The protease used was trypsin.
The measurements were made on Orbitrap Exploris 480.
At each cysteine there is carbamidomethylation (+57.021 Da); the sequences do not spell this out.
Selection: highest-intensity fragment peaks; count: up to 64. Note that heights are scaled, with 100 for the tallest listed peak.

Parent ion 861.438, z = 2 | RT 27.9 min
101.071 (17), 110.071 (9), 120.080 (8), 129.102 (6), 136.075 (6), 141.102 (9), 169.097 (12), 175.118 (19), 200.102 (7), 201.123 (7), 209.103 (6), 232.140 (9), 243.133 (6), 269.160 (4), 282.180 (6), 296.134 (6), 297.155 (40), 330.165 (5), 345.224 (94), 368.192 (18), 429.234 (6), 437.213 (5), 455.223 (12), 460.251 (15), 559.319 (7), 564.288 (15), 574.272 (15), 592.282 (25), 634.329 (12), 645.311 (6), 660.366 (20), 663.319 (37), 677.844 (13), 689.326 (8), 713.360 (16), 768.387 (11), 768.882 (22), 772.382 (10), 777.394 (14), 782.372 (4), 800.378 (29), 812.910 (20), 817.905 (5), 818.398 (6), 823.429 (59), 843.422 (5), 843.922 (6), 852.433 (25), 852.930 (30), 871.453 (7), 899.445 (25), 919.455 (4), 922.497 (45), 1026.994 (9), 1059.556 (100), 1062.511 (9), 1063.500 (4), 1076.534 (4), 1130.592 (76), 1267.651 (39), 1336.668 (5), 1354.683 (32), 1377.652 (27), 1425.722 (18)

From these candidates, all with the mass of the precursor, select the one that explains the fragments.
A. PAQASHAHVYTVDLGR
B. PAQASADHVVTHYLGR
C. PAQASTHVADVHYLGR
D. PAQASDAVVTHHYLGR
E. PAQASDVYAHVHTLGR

(A)
For the b and y ions, the match counts are 29 for A, 17 for B, 17 for C, 17 for D and 17 for E.

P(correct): 0.99
Annotated peaks:
| m/z | ion |
|---|---|
| 101.071 | Imm-Q |
| 110.071 | Imm-H |
| 136.075 | Imm-Y |
| 141.102 | a2 |
| 169.097 | b2 |
| 175.118 | y1 |
| 200.102 | int AQ |
| 201.123 | int TV |
| 209.103 | int HA |
| 232.140 | y2 |
| 269.160 | a3 |
| 296.134 | int ASH |
| 297.155 | b3 |
| 345.224 | y3 |
| 368.192 | b4 |
| 429.234 | int TVDL |
| 437.213 | b5-H2O |
| 455.223 | b5 |
| 460.251 | y4 |
| 559.319 | y5 |
| 564.288 | a6 |
| 574.272 | b6-H2O |
| 592.282 | b6 |
| 634.329 | y11^2+ |
| 645.311 | b7-H2O |
| 660.366 | y6 |
| 663.319 | b7 |
| 677.844 | y12^2+ |
| 689.326 | b13^2+ |
| 713.360 | y13^2+ |
| 768.387 | y14-H2O^2+ |
| 768.882 | y14-NH3^2+ |
| 772.382 | a8 |
| 777.394 | y14^2+ |
| 782.372 | b8-H2O |
| 800.378 | b8 |
| 812.910 | y15^2+ |
| 823.429 | y7 |
| 852.433 | prec-H2O^2+ |
| 852.930 | prec-NH3^2+ |
| 871.453 | a9 |
| 899.445 | b9 |
| 922.497 | y8 |
| 1059.556 | y9 |
| 1062.511 | b10 |
| 1130.592 | y10 |
| 1267.651 | y11 |
| 1336.668 | y12-H2O |
| 1354.683 | y12 |
| 1377.652 | b13 |
| 1425.722 | y13 |